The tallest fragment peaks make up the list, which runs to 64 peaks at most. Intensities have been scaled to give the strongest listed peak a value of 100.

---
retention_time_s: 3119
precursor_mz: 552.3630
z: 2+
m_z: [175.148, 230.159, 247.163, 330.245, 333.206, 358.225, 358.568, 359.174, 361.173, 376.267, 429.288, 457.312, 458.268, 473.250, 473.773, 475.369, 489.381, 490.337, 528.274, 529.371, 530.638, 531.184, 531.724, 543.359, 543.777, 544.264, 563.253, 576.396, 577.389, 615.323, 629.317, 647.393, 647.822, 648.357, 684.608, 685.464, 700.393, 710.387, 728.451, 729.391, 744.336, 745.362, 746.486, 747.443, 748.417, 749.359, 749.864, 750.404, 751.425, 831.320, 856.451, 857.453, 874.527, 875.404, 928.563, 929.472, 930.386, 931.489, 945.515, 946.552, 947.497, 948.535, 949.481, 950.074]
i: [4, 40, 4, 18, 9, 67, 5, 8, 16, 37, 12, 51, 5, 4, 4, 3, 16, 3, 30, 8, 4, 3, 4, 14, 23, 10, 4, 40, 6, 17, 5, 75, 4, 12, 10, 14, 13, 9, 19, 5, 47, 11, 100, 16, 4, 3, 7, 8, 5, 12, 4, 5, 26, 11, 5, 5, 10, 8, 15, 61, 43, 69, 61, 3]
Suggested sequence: (+229.16)-AGASVIK(+229.16)
Confidence: 40%
Runners-up: (+229.16)-AGASVLK(+229.16) (confidence 40%); none of these (confidence 20%)
Observed mass: 1102.711 Da
Interpreted peaks, assuming the first: 330.245 is a2 | 358.225 is b2 | 376.267 is y1 | 543.359 is prec-H2O++ | 728.451 is b6 | 746.486 is y5

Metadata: Species in the dataset: Homo sapiens and Bos taurus. The sample: strain: HEK293T; material: cultured cells; extract: tryptic peptides, high-pH reversed-phase fraction; fraction: 14. Protein digestion was performed with trypsin. Precursors were fragmented using CID; instrument: Orbitrap Fusion Lumos.